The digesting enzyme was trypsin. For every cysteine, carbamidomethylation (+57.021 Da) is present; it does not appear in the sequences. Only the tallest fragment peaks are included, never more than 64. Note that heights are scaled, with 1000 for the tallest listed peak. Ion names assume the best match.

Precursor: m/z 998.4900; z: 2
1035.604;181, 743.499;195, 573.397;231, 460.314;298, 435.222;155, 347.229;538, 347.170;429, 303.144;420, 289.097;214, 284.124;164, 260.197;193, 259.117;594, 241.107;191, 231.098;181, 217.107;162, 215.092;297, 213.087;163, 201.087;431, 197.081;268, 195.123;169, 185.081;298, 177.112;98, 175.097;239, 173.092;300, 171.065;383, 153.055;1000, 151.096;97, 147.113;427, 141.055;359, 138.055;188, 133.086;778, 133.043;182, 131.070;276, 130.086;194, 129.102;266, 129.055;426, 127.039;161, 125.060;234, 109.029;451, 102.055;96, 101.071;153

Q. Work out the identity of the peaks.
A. 101.071 -> imm(Q), 102.055 -> imm(E), 129.102 -> y1-H2O, 130.086 -> y1-NH3, 133.043 -> imm(C(cam)), 147.113 -> y1, 173.092 -> a2, 201.087 -> b2, 260.197 -> y2, 284.124 -> b3-H2O, 347.229 -> y3, 460.314 -> y4, 573.397 -> y5, 743.499 -> y7, 1035.604 -> y9

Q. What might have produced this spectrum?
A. AETECQNQEYGLLLSIK
Confidence: 99%

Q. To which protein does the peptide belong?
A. Keratin, type I cytoskeletal 9 (Krt9, Q8CIS9), residues 413 to 429 (other genes whose proteins hold it: 1).

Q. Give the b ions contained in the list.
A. b2.

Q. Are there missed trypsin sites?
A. No.

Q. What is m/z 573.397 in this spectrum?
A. The annotation at m/z 573.397 is y5, which stands for the last 5 residues (LLSIK), charge 1+.